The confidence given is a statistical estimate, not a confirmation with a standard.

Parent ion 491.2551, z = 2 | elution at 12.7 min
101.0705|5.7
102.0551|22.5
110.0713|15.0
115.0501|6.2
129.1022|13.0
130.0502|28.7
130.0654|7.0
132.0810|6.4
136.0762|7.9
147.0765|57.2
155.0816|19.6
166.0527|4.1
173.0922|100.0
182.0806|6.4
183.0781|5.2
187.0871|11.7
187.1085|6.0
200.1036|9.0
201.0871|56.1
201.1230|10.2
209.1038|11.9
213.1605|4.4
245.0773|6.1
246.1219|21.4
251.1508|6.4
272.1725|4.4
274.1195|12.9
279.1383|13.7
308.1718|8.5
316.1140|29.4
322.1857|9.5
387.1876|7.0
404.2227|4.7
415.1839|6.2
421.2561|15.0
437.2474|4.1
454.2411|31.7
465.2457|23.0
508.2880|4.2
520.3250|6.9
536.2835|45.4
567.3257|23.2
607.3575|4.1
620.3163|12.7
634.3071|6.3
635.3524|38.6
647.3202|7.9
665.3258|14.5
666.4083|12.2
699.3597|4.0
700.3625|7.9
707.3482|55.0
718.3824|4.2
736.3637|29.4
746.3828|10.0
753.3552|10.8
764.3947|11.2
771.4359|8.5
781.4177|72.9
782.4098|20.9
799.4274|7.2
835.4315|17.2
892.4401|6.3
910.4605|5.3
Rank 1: AEDVIHAVQ
ID confidence: 0.99
Monoisotopic mass: 980.4927 Da; Precursor mass error: +3.0 ppm; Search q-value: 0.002; Source protein: Protein-arginine kinase (mcsB, A0A1M4ZV71); Precursor neutral mass: 980.496 Da; Peptide ends: one end was not made by the enzyme; Order taken from the database: none
Fragment ions: 147.0765 (y1), 454.2411 (y4), 567.3257 (y5), 781.4177 (y7), 910.4605 (y8), 201.0871 (b2), 316.1140 (b3), 415.1839 (b4), 665.3258 (b6), 736.3637 (b7), 835.4315 (b8), 130.0502 (y1-NH3), 764.3947 (y7-NH3), 183.0781 (b2-H2O), 647.3202 (b6-H2O), 173.0922 (a2), 387.1876 (a4), 209.1038 (internal HA), 213.1605 (internal VI), 245.0773 (internal ED), 251.1508 (internal IH), 308.1718 (internal HAV), 322.1857 (internal IHA), 421.2561 (internal VIHA), 465.2457 (internal DVIH), 101.0705 (imm. Q), 102.0551 (imm. E), 110.0713 (imm. H)

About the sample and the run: The sample: organism: Desulfofundulus kuznetsovii; strain: TPOSR; material: cells; genotype: wild type; treatment: electron donor: lactate (control); dose: 20 mM; time: mid-exponential phase; setting: 55 °C. Protease for the digest: trypsin. These are HCD spectra acquired on Orbitrap Exploris 480.